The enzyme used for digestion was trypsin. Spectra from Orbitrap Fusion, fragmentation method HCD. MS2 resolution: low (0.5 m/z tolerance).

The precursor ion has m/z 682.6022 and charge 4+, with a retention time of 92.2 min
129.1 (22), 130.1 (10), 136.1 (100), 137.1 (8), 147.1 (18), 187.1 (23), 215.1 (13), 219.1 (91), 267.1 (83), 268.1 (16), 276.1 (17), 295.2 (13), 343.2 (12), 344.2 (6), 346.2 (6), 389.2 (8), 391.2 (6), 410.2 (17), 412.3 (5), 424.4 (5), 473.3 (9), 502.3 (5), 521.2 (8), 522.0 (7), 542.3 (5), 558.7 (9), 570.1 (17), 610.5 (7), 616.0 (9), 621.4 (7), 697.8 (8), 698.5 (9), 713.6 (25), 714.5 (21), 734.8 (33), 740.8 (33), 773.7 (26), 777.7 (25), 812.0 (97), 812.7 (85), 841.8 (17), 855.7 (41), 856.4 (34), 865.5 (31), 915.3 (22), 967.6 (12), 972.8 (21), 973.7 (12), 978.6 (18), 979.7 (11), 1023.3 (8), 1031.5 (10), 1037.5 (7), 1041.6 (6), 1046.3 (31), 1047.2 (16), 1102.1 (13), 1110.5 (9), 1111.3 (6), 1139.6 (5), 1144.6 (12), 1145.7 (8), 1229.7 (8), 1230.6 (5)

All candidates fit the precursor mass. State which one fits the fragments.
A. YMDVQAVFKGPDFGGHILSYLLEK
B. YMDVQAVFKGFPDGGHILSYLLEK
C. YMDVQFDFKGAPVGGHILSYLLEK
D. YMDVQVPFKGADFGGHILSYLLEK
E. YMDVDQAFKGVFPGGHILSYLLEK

C: YMDVQFDFKGAPVGGHILSYLLEK.

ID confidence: 0.99
Fragment annotation:
y1+ 147.1
y2+ 276.1
y3+ 389.2
y4+ 502.3
y7+ 865.5
y8+ 978.6
y9++ 558.7
y11+ 1229.7
y13++ 713.6
y15++ 777.7
y16++ 841.8
y17++ 915.3
y17+++ 610.5
y18++ 972.8
y19+++ 697.8
y20++ 1110.5
y21+++ 773.7
y22+++ 812.0
y23+++ 855.7
b2+ 295.2
b3+ 410.2
y1-H2O+ 129.1
a2+ 267.1
y20+++ or b13-H2O++ 740.8
y19++ or b8+ 1046.3
Y immonium 136.1
y8+ isotope 979.7
y11+ isotope 1230.6